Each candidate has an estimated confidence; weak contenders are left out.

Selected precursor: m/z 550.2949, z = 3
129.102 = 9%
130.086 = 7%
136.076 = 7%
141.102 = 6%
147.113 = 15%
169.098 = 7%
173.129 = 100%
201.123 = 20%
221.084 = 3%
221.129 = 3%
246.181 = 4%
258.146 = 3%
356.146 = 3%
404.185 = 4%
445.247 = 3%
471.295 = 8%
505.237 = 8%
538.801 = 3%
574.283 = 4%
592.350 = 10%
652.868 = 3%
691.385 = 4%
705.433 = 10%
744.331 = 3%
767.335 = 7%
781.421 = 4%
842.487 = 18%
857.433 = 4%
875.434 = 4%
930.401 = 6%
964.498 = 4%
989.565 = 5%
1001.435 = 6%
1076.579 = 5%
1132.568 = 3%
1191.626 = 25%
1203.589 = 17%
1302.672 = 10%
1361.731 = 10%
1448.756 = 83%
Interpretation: TVSGIDSFHLGFAAVK
Match confidence: very high, 99%
Molecular formula: C76H117N19O22; Theoretical neutral mass: 1647.8621 Da; Intensity explained: 72%; Protein's organism: Trichoplusia ni; Neutral mass: 1647.863 Da; Residues the ladder does not order: T1-V2, G4-I5, G11-A14
Ion assignments: [(129.10, "y1-H2O"), (130.09, "y1-NH3"), (147.11, "y1"), (173.13, "a2"), (201.12, "b2"), (246.18, "y2"), (258.15, "int(SGI)"), (538.80, "y10(2+)"), (592.35, "y6"), (705.43, "y7"), (842.49, "y8"), (989.57, "y9"), (1076.58, "y10"), (1191.63, "y11"), (1361.73, "y13"), (1448.76, "y14")]

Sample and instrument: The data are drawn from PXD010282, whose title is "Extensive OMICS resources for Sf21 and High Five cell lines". Organisms in this study: Spodoptera frugiperda and Trichoplusia ni. Protein digestion was performed with trypsin. Fragments with a clear isotope pattern were recalculated as singly charged ions.